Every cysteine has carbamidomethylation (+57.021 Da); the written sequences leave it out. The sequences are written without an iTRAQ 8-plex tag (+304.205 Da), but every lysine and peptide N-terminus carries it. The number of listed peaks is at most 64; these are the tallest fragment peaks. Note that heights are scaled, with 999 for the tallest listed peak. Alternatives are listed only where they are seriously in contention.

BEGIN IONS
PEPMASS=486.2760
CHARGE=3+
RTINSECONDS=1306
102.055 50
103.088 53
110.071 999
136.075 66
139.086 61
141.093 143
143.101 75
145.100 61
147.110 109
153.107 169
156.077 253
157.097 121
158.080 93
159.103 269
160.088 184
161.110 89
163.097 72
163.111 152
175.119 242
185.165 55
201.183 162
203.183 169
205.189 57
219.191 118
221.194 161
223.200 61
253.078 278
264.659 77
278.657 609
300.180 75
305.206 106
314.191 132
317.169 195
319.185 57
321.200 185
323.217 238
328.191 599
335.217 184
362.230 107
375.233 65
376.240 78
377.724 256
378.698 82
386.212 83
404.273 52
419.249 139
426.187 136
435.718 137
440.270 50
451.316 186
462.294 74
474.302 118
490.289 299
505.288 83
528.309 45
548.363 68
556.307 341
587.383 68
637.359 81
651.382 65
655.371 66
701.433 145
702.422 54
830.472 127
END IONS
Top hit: GQHENIVTVR
Estimated probability: 0.99
Modified residues: only the fixed ones; Chemical formula: C55[13C]7H105N20[15N]O19; Matched intensity: 26%; Residues whose order the peaks leave open: T8-V9
Peak labels:
110.071  imm(H)
490.289  b2
175.119  y1
701.433  y6
435.718  b5^2+
830.472  y7
474.302  y4
362.230  b1
378.698  b4^2+
462.294  a2
587.383  y5
375.233  y3
102.055  imm(E)

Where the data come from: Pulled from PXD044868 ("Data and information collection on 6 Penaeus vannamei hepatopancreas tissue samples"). The specimen is from Penaeus vannamei. Digestion: trypsin. The mass spectrometer was Q Exactive HF.